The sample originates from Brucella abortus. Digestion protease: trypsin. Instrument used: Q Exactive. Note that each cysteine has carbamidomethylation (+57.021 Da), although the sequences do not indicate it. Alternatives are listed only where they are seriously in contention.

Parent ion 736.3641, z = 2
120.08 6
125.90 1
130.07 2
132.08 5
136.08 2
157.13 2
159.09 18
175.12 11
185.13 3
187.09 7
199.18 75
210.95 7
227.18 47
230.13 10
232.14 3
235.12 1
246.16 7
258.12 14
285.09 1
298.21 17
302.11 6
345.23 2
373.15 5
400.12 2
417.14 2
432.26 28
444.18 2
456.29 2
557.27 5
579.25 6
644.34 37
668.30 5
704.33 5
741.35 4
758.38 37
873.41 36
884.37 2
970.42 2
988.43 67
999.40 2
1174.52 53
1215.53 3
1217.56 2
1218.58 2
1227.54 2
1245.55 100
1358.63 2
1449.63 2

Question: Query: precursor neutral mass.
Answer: Take the m/z, subtract 1.00728, multiply what remains by 2, and you get 1470.714 Da.

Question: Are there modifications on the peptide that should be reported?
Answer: The answer is no.

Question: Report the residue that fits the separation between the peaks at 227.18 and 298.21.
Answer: gap=71.03; residue=alanine (A); residue mass=71.04

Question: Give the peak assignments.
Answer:
175.12	y(1)
246.16	y(2)
345.23	y(3)
432.26	y(4)
644.34	y(6)
758.38	y(7)
873.41	y(8)
988.43	y(9)
1174.52	y(10)
1245.55	y(11)
1358.63	y(12)
227.18	b(2)
298.21	b(3)
741.35	y(7)-NH3
970.42	y(9)-H2O
579.25	y(10)-NH3++
1227.54	y(11)-H2O
199.18	a(2)
157.13	IA-CO internal
185.13	IA internal
230.13	AW-CO internal
258.12	AW internal
302.11	WD internal
373.15	AWD internal
417.14	WDD internal
159.09	W immonium

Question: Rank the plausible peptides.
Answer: IIAWDDNPDSVAR
Probability: 99%

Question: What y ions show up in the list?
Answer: y1, y2, y3, y4, y6, y7, y8, y9, y10, y11 and y12.

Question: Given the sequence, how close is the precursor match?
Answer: Calc. m/z 736.3624, error +2.3 ppm.

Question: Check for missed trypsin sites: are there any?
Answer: Zero missed sites.